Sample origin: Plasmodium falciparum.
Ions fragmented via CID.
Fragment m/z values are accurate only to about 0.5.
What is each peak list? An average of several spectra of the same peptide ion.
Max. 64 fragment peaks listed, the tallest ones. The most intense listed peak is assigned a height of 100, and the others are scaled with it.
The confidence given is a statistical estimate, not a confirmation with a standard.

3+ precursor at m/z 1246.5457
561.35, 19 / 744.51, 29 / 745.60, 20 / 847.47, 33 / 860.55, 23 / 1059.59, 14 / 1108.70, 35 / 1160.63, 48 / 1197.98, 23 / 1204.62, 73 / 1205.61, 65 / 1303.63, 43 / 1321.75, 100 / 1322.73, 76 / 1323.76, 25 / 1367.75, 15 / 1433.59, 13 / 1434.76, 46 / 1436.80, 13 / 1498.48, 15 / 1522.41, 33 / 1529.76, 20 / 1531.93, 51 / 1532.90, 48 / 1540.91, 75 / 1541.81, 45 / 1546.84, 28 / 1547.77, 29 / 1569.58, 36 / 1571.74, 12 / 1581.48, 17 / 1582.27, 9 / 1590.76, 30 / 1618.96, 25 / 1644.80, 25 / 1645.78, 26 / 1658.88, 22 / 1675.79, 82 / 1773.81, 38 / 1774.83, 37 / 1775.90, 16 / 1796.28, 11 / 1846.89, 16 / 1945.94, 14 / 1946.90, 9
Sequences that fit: {"[+42.0106]-S[+79.9663]TKEETFNNENDIEGNTEEIVDTFDALGLNEK": 0.65, "S[+79.9663]TK[+42.0106]EETFNNENDIEGNTEEIVDTFDALGLNEK": 0.10, "ST[+79.9663]K[+42.0106]EETFNNENDIEGNTEEIVDTFDALGLNEK": 0.05, "STK[+42.0106]EET[+79.9663]FNNENDIEGNTEEIVDTFDALGLNEK": 0.05}
Ion assignments (top candidate):
561.35, 19 = ? / 744.51, 29 = y7 / 745.60, 20 = ? / 847.47, 33 = b7-H3PO4 / 860.55, 23 = ? / 1059.59, 14 = b8 / 1108.70, 35 = ? / 1160.63, 48 = ? / 1197.98, 23 = ? / 1204.62, 73 = b10-H3PO4 / 1205.61, 65 = b10-H3PO4 isotope / 1303.63, 43 = ? / 1321.75, 100 = y12 / 1322.73, 76 = y12 isotope / 1323.76, 25 = ? / 1367.75, 15 = ? / 1433.59, 13 = b12-H3PO4 / 1434.76, 46 = y13 / 1436.80, 13 = ? / 1498.48, 15 = ? / 1522.41, 33 = ? / 1529.76, 20 = ? / 1531.93, 51 = ? / 1532.90, 48 = ? / 1540.91, 75 = b27-H3PO4^2+ / 1541.81, 45 = ? / 1546.84, 28 = y14-NH3 or b13-H3PO4 / 1547.77, 29 = ? / 1569.58, 36 = b28-H3PO4^2+ / 1571.74, 12 = ? / 1581.48, 17 = ? / 1582.27, 9 = ? / 1590.76, 30 = ? / 1618.96, 25 = ? / 1644.80, 25 = b13 / 1645.78, 26 = b13 isotope / 1658.88, 22 = ? / 1675.79, 82 = b14-H3PO4 / 1773.81, 38 = b14 / 1774.83, 37 = b14 isotope / 1775.90, 16 = ? / 1796.28, 11 = b31^2+ / 1846.89, 16 = b16-H3PO4 / 1945.94, 14 = ? / 1946.90, 9 = ?